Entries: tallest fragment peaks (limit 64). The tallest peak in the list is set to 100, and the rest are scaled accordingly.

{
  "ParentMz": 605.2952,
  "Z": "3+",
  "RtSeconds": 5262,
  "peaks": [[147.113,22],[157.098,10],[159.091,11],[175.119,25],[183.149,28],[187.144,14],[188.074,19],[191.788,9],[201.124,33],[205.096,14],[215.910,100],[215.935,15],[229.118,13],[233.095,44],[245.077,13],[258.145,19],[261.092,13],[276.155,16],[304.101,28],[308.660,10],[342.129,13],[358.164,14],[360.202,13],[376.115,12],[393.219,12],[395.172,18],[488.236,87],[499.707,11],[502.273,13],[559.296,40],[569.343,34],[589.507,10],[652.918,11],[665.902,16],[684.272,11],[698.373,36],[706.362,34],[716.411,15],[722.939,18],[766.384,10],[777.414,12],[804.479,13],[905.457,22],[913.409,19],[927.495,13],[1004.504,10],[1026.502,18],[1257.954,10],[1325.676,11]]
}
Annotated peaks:
- y1, 147.113
- y5, 684.272
- y7, 913.409
- y8, 1026.502
- y11, 1325.676
- b2, 261.092
- b3, 376.115
- a2, 233.095
Likeliest peptide: MEDILSVLTKDDC[Carbamidomethyl]FK
ID confidence: strong
Error: -0.0 ppm | Share of listed intensity explained: 15% | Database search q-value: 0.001 | Protein: ATP-dependent RNA helicase (DDX31, A0AAA9RRF7) | Organism: Bos taurus | Order not fixed by the main ion series: M1-E2, L5-V7, T9-K10, D11-F14

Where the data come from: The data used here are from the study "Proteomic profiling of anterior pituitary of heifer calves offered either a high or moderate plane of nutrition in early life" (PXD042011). The sample under study is from Bos taurus. The sample: material: anterior pituitary; time: 21 weeks of age. The peptides result from digestion with trypsin. Mass spectrometer: Q Exactive HF. Fragmentation method: HCD.